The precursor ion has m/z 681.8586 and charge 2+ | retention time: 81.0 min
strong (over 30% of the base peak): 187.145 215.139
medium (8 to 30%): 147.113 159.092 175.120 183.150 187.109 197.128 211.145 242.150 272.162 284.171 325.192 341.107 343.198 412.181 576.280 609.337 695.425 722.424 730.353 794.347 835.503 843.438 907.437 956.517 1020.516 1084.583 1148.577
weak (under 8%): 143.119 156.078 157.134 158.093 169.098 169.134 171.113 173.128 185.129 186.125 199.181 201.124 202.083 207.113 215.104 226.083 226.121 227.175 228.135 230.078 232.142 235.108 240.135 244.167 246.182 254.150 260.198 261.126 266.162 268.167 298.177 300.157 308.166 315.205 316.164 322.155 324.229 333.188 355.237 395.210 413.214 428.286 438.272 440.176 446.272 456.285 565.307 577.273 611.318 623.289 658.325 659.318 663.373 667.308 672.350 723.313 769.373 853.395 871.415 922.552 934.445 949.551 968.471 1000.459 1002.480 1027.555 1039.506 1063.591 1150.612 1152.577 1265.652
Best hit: TLGALIAM(+15.99)YEHK (confidence 99%)
Elemental formula: C61H99N15O18S; Calculated mass: 1361.7013 Da; Share of listed intensity explained: 56%; Organism: Bombyx mori; Neutral mass: 1361.703 Da; Peptide ends: one end was not made by the enzyme; Order taken from the database: T1-L2
Fragment annotation: 147.113 [y1+ +K]; 284.171 [y2+ +H]; 413.214 [y3+ +E]; 576.280 [y4+ +Y]; 723.313 [y5+ +M(+15.99)]; 794.347 [y6+ +A]; 907.437 [y7+ +I]; 1020.516 [y8+ +L]; 1148.577 [y10+ +GA]; 215.139 [b2+ +TL]; 272.162 [b3+ +G]; 343.198 [b4+ +A]; 456.285 [b5+ +L]; 266.162 [y2-H2O+]; 395.210 [y3-H2O+]; 659.318 [y5-CH4SO+]; 730.353 [y6-CH4SO+]; 843.438 [y7-CH4SO+]; 956.517 [y8-CH4SO+]; 1027.555 [y9-CH4SO+]; 1084.583 [y10-CH4SO+]; 197.128 [b2-H2O+]; 254.150 [b3-H2O+]; 325.192 [b4-H2O+]; 438.272 [b5-H2O+]; 187.145 [a2+]; 244.167 [a3+]; 315.205 [a4+]; 428.286 [a5+]; 143.119 [LG-CO internal]; 157.134 [AL-CO internal]; 171.113 [LG internal]; 185.129 [AL internal]; 199.181 [LI-CO internal]; 227.175 [LI internal]; 242.150 [LGA internal]; 355.237 [LGAL internal]

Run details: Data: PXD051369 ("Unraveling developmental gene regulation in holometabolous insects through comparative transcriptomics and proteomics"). The sample was taken from Bombyx mori. Sample details: material: whole animal; time: pupa, day 3 post-pupation; stage: pupa. The proteins underwent trypsin digestion. Tandem mass spectra were obtained on Orbitrap Exploris 480 by means of HCD fragmentation.